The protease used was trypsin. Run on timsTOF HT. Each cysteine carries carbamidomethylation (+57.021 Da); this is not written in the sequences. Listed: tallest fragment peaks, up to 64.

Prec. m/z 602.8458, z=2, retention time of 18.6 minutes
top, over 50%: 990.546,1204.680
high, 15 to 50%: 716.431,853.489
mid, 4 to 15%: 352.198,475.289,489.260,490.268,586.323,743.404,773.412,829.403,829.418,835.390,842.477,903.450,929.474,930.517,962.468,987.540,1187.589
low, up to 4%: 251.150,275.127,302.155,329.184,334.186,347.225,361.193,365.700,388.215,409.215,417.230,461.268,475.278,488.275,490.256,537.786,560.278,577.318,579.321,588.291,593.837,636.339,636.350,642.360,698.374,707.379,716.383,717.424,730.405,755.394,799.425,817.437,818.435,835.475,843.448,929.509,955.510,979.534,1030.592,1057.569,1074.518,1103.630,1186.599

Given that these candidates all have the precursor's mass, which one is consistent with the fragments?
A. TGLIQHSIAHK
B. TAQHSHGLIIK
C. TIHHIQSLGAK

C fits best.

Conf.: 99%
Peak annotations: 251.150 is internal-IH, 275.127 is internal-HH, 329.184 is internal-IQS, 334.186 is b3-H2O, 352.198 is b3, 365.700 is b6++, 409.215 is b7++, 475.289 is y5, 489.260 is b4, 586.323 is y6-NH3, 593.837 is prec-H2O++, 716.431 is y7, 730.405 is b6, 799.425 is b7-H2O, 817.437 is b7, 835.475 is y8-H2O, 853.489 is y8, 930.517 is b8, 987.540 is b9, 990.546 is y9, 1103.630 is y10, 1204.680 is prec